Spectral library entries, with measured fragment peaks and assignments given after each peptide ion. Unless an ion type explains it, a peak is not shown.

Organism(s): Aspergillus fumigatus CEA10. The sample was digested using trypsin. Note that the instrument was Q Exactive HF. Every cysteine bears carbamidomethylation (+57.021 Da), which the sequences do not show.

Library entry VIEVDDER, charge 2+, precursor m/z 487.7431
158.09:11 (y1-NH3)
175.12:41 (y1)
185.17:100 (a2)
213.16:20 (b2)
215.14:21 (internal-IE-CO)
243.13:14 (internal-IE)
304.16:88 (y2)
419.19:16 (y3)
633.28:28 (y5)
762.33:71 (y6)
Reliability: very high

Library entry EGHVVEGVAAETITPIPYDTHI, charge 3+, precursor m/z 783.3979
171.11:9 (internal-VA)
183.15:20 (internal-PI-CO)
211.14:12 (internal-PI)
215.14:13 (internal-TI)
269.16:25 (y2)
272.13:9 (internal-AAE)
316.19:9 (internal-TIT)
324.13:32 (b3)
370.21:18 (y3)
376.15:11 (internal-PYD)
423.20:23 (b4)
439.72:9 (b9^2+)
522.27:15 (b5)
614.26:20 (internal-PYDTH)
745.35:100 (y6)
807.40:31 (b8)
860.42:12 (b9-H2O)
878.44:31 (b9)
949.47:18 (b10)
955.49:24 (y8)
1056.54:13 (y9)
1078.51:9 (b11)
1161.56:12 (b12-H2O)
Reliability: very high

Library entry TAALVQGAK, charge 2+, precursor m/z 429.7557
129.10:53 (y1-H2O)
130.09:27 (y1-NH3)
145.10:100 (a2)
147.11:29 (y1)
157.13:15 (internal-AL-CO)
173.09:56 (b2)
185.13:14 (internal-AL)
216.13:9 (a3)
228.13:6 (internal-VQ)
244.13:14 (b3)
257.12:5 (internal-QGA)
275.17:18 (y3)
285.16:6 (internal-VQG)
385.22:27 (y4-H2O)
386.20:12 (y4-NH3)
403.23:18 (y4)
502.30:29 (y5)
615.39:17 (y6)
686.42:35 (y7)
757.46:7 (y8)
Reliability: very high